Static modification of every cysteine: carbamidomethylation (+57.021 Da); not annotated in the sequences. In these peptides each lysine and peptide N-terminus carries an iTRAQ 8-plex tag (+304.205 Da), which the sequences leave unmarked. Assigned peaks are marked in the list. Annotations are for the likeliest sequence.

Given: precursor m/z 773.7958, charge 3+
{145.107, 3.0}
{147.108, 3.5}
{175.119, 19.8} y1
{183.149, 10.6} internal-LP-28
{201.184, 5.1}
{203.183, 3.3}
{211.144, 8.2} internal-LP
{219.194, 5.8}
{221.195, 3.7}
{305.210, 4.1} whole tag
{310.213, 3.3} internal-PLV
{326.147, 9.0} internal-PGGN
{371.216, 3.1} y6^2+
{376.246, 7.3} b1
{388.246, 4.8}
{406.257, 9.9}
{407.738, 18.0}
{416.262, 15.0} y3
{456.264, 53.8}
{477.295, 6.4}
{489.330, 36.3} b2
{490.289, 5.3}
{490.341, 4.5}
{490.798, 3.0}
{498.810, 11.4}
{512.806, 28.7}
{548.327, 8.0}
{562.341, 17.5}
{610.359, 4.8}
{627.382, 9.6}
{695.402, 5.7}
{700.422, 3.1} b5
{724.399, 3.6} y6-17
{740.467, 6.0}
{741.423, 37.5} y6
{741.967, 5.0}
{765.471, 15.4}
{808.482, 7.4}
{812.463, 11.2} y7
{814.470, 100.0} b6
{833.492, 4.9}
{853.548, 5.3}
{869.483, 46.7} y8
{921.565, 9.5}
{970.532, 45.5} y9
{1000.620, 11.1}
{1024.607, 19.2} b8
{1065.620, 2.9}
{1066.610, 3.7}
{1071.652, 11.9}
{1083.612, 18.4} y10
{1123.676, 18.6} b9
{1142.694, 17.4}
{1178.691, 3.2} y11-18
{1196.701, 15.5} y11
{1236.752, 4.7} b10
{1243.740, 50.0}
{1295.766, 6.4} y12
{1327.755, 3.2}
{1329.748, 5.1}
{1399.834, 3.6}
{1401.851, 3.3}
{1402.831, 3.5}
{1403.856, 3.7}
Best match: ALPGGNPLVILTGAPLDLQR [secure]
Modified residues: only the fixed ones
Calculated monoisotopic mass: 2318.3629 Da
Precursor error: +1.2 ppm
Matched intensity: 54%
Cleavages seen: 13 of 19
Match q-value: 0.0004
Protein: AAA+ ATPase domain-containing protein (PTTT1_LOCUS62, A0A8J9X0E9)
Taxon: Phaeodactylum tricornutum
Residues the ladder does not order: P3-G5, P7-L8, P15-D17, L18-Q19

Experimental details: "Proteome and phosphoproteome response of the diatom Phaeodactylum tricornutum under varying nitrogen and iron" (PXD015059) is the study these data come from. The sample under study is from Phaeodactylum tricornutum. Experimental condition: material: cells. Protease: trypsin. Spectra were acquired on LTQ Orbitrap Velos.